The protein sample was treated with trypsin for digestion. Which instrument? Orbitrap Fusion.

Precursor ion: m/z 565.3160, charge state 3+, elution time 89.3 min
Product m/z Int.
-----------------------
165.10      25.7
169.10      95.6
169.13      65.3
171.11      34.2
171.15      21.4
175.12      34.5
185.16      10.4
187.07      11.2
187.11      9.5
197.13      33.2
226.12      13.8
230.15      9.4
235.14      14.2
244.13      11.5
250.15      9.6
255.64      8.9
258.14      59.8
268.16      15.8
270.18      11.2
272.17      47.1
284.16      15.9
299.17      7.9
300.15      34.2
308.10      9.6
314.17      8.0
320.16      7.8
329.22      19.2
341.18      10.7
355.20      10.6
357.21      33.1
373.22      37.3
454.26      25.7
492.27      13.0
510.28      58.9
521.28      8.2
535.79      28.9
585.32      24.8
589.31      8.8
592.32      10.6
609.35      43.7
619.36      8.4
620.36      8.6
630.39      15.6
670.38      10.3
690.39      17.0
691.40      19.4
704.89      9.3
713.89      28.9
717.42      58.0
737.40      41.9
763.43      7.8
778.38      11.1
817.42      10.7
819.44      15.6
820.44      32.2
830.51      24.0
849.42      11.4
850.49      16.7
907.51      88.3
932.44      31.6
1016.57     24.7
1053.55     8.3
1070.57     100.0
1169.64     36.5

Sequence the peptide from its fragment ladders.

The precursor ion (m/z 565.3160, charge 3+) has a neutral mass of 1692.926 Da.

For the y series, read from the C-terminus and start from water plus a proton (19.018):
y1 175.12: +156.10 = R
y2 272.17: +97.05 = P
y3 373.22: +101.05 = T
y4 510.28: +137.06 = H
y5 609.35: +99.07 = V
y6 737.40: +128.05 = Q
y7 850.49: +113.09 = L/I
y8 907.51: +57.02 = G
y9 1070.57: +163.06 = Y
y10 1169.64: +99.07 = V
Subtract the last y ion from the whole peptide (MH+): 524.29 = residues not identified by this step

b ladder, starting at 1.007 for a proton, read from the N-terminus:
b2 169.10: +168.09 = a gap consistent with A + P
b3 268.16: +99.06 = V
b4 355.20: +87.04 = S

b 355.20 plus y 1169.64 differs from the neutral mass plus two protons by 170.10 = a gap consistent with A + V, or G + L/I

From these steps alone: {168.09}VS{170.10}VYGLQVHTPR. Read L as L or I.

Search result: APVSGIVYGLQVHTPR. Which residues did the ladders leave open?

168.09 Da is AP, whose residues add up to 168.090.
170.10 Da is GI, whose residues add up to 170.106.
The whole peptide comes to 1692.931 Da, against 1692.926 measured.

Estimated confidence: high, 99%
Peak labels: b_2 (169.10), int(PV-CO) (169.13), int(GI) (171.11), y_1 (175.12), int(VS) (187.11), int(PV) (197.13), int(VSG-H2O) (226.12), int(VSG) (244.13), b_3-H2O (250.15), y_4++ (255.64), int(SGI) (258.14), b_3 (268.16), int(GIV) (270.18), y_2 (272.17), int(PVS) (284.16), int(GLQ) (299.17), int(VYG) (320.16), int(PVSG) (341.18), b_4 (355.20), int(VSGI) (357.21), y_3 (373.22), y_8++ (454.26), y_4-H2O (492.27), y_4 (510.28), y_9++ (535.79), y_10++ (585.32), y_5-NH3 (592.32), y_5 (609.35), y_12++ (670.38), y_13-H2O++ (704.89), y_13++ (713.89), y_6 (737.40), y_14++ (763.43), y_7 (850.49), y_8 (907.51), y_9-NH3 (1053.55), y_9 (1070.57), y_10 (1169.64)